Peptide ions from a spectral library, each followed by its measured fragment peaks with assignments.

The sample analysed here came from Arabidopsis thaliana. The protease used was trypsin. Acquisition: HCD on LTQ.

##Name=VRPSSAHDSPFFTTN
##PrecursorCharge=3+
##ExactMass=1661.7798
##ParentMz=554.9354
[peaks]
[159.112, 999];
[133.061, 780] = y1;
[591.288, 493] = b11^2+;
[921.477, 490];
[120.081, 454] = b2-17^2+;
[469.226, 392] = b9^2+;
[187.107, 306];
[577.291, 292];
[234.108, 289] = y2;
[276.100, 228];
[599.312, 206];
[517.753, 205] = b10^2+;
[136.075, 202];
[389.183, 200];
[110.071, 183] = immonium H;
[310.212, 174];
[147.113, 173];
[129.102, 169];
[425.711, 168] = b8^2+;
[460.222, 157] = b9-18^2+;
[920.474, 150];
[706.340, 150] = b13-18^2+;
[650.825, 149];
[598.812, 149];
[664.349, 146];
[545.273, 142];
[217.081, 139] = y2-17;
[299.133, 121];
[937.450, 114] = b9;
[185.091, 114];
[246.123, 113];
[843.495, 111];
[850.420, 110] = b8;
[456.280, 106];
[919.446, 101] = b9-18;
[664.820, 101] = b12^2+;
[245.128, 97];
[217.133, 97];
[239.150, 95] = b2-17;
[200.139, 95];
[423.294, 95];
[165.069, 94];
[267.109, 94];
[175.120, 89];
[835.394, 89];
[197.128, 80];
[130.086, 80];
[260.196, 79];
[598.331, 78] = b6;
[508.747, 78] = b10-18^2+;
[324.227, 77];
[663.344, 75];
[216.097, 74] = y2-18;
[249.097, 73];
[233.130, 72];
[635.340, 71];
[395.300, 70];
[735.382, 69] = b7;
[201.122, 66];
[218.149, 61];
[202.081, 60];
[288.201, 59];
[256.176, 57] = b2;
[543.257, 56]
END
Match probability: 99%

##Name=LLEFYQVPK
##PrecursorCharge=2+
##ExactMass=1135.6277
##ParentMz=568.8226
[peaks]
[129.102, 999] = y1-18;
[683.407, 920];
[199.180, 599] = a2;
[120.081, 449] = immonium F;
[226.118, 356];
[136.075, 304] = immonium Y;
[227.175, 253] = b2;
[244.165, 246] = y2;
[181.097, 201];
[342.206, 200];
[586.355, 199];
[147.112, 194] = y1;
[778.483, 171];
[215.139, 163];
[242.186, 161];
[294.181, 158];
[910.466, 157] = y7;
[102.055, 151] = immonium E;
[115.087, 135];
[101.071, 135] = immonium Q;
[110.071, 123];
[537.296, 116];
[233.164, 114];
[339.202, 114];
[130.086, 112] = y1-17;
[925.532, 111];
[468.281, 105];
[812.449, 103];
[781.420, 102] = y6;
[199.108, 99];
[243.132, 98];
[553.370, 96];
[292.129, 94];
[312.188, 89];
[665.398, 88];
[439.196, 86] = internal-FYQ;
[794.439, 85];
[197.128, 76];
[187.144, 75];
[1150.646, 70];
[171.112, 70];
[157.133, 67];
[343.237, 66] = y3;
[536.342, 66];
[440.290, 65];
[159.091, 64];
[667.307, 64];
[361.246, 63];
[159.113, 63];
[175.119, 59];
[143.117, 58];
[389.744, 58];
[634.359, 58] = y5;
[355.204, 56];
[261.158, 54];
[356.215, 54] = b3;
[555.309, 54];
[260.195, 53];
[334.228, 50];
[228.135, 50];
[198.123, 48];
[218.150, 48];
[650.389, 48];
[575.827, 48]
END
Match probability: 99%